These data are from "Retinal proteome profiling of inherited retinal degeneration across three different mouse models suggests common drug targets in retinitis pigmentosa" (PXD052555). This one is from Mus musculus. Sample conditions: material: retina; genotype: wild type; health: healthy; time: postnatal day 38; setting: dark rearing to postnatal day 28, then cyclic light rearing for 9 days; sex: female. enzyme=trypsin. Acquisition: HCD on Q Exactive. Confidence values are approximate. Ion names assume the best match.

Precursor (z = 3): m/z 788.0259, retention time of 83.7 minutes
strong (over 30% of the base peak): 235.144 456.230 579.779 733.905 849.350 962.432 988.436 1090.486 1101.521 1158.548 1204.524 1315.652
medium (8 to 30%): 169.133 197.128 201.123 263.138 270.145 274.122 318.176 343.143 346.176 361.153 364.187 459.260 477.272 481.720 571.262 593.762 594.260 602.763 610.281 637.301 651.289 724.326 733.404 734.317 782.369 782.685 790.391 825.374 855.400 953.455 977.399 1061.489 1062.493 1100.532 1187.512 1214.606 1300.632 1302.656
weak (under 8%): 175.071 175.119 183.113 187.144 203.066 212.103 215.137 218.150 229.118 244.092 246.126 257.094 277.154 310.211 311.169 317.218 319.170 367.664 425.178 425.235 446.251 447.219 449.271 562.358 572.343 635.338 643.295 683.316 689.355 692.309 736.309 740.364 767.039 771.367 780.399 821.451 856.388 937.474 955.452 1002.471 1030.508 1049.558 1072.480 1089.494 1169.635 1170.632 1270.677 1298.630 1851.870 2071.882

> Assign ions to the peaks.
mz,ion
175.119,y1
319.170,y3
456.230,y4
571.262,y5
734.317,y6
367.664,y6++
849.350,y7
425.178,y7++
962.432,y8
481.720,y8++
1061.489,y9
1158.548,y10
579.779,y10++
203.066,b2
977.399,b9
1090.486,b10
1204.524,b11
602.763,b11++
651.289,b12++
1072.480,b10-H2O
593.762,b11-H2O++
692.309,b13-NH3++
175.071,a2
310.211,internal PVL
311.169,internal NPV
425.235,internal PVLD
594.260,b11-H2O++ M+1
1062.493,y9 M+1

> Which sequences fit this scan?
#1 DSFDDRGPSLNPVLDYDHGSR - 99%
Another precursor seems to contribute: LC[+57.0215]SLFYTNEEVAK (2+, m/z 787.38): y2 218.150, b2 274.122, y3 317.218, b3 361.153, y7 790.391, y8 953.455, y11 1300.632